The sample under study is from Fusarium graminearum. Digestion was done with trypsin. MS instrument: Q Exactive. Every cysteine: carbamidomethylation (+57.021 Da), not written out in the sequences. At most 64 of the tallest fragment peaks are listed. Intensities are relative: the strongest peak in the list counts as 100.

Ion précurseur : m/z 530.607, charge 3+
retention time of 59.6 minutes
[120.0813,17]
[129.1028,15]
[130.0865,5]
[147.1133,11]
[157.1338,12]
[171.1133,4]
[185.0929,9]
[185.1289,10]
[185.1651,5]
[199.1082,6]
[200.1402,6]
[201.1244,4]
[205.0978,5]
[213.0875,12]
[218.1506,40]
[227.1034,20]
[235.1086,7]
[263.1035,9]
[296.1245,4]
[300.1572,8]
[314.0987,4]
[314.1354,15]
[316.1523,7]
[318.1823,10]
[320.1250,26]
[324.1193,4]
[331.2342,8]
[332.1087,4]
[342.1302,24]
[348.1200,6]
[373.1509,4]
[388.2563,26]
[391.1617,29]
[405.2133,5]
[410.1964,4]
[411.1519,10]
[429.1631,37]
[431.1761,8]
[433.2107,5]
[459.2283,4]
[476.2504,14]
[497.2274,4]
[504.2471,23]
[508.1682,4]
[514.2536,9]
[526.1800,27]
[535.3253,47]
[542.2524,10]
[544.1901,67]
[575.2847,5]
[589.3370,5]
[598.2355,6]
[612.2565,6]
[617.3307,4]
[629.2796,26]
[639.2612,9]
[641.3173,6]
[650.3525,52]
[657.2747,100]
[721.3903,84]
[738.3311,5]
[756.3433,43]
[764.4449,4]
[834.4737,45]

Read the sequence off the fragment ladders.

The precursor has m/z 530.607 and charge 3+, which gives a neutral mass of 1588.799 Da.

Take water plus a proton (19.018) as the start and read the y series from the C-terminus:
y1 147.1133: +128.0955 = K
y2 218.1506: +71.0373 = A
y3 331.2342: +113.0836 = L/I
y4 388.2563: +57.0221 = G
y5 535.3253: +147.0690 = F
y6 650.3525: +115.0272 = D
y7 721.3903: +71.0378 = A
y8 834.4737: +113.0834 = L/I
Final y -> MH+: 755.33 = a gap, not read here

The b series goes from the N-terminus, and its starting value is a proton (1.007):
b2 213.0875: +212.0802 = perhaps D + P (order unknown)
b3 342.1302: +129.0427 = E
b4 429.1631: +87.0329 = S
b5 544.1901: +115.0270 = D
b6 657.2747: +113.0846 = L/I
b7 756.3433: +99.0686 = V

Together the steps give [212.0802 Da]ESDLVLADFGLAK, with each open stretch written as its mass. L is written for L/I.

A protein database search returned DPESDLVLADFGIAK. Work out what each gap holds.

The gap of 212.0802 is DP, calculated 212.080.
Its calculated mass is 1588.798 Da, and the precursor gives 1588.799.

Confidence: almost certain, 99%
Explained peaks:
120.08 imm. F
129.10 y1-H2O
130.09 y1-NH3
147.11 y1
157.13 internal LA-CO
171.11 internal GI
185.09 a2
185.13 internal LA
199.11 internal PE-CO
200.14 y2-H2O
201.12 y2-NH3
205.10 internal FG
213.09 b2
218.15 y2
227.10 internal PE
235.11 internal DF-CO
263.10 internal DF
300.16 internal LAD
314.10 internal ESD-H2O
314.14 a3
316.15 internal SDL
318.18 internal FGI
320.13 internal DFG
324.12 b3-H2O
331.23 y3
332.11 internal ESD
342.13 b3
388.26 y4
391.16 internal ADFG
411.15 b4-H2O
429.16 b4
433.21 internal DFGI
526.18 b5-H2O
535.33 y5
544.19 b5
629.28 a6
639.26 b6-H2O
641.32 internal PESDLV
650.35 y6
657.27 b6
721.39 y7
738.33 b7-H2O
756.34 b7
834.47 y8